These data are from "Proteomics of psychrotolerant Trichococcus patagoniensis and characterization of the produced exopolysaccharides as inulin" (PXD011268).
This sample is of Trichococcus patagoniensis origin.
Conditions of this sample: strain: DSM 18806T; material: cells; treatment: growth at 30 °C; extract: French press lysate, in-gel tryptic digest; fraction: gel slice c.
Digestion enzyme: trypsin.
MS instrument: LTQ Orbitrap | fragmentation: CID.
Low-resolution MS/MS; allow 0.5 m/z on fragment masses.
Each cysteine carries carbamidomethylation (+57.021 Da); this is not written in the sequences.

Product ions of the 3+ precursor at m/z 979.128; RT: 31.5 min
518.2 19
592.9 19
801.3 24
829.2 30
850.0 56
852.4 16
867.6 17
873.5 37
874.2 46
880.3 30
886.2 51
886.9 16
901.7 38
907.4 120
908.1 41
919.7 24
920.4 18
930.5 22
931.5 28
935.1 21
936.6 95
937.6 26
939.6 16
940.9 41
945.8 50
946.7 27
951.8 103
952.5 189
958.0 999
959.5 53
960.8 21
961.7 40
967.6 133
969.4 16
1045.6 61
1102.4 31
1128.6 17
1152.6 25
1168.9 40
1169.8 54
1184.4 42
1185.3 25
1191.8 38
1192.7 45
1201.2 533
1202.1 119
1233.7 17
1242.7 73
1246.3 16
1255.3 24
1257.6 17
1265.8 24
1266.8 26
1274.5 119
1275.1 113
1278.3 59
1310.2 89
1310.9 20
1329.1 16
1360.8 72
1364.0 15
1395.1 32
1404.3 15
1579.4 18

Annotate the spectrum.
  873.5 y15^2
  907.4 y24^3
  1045.6 y18^2
  1102.4 y19^2
  1152.6 y20^2
  1184.4 y10
  1185.3 y10 iso1
  1201.2 y21^2
  1274.5 y22^2
  1310.2 y23^2
  1360.8 y24^2
  1395.1 b25^2

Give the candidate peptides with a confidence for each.
NTTAM[+15.9949]PTITKDLFETASESSM[+15.9949]QDKEK
Certainty: very high

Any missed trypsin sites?
2, namely after K10 and K24.

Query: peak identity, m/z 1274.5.
Ion: y22^2. m/z: 1274.5. Corresponds to the last 22 residues (MPTITKDLFETASESSMQDKEK), charge 2+.

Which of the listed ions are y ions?
y10, y15, y18, y19, y20, y21, y22, y23 and y24.

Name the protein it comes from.
Oligopeptide transport system permease protein (C8U37_10836, A0A2T5IKX8), residues 8 to 33.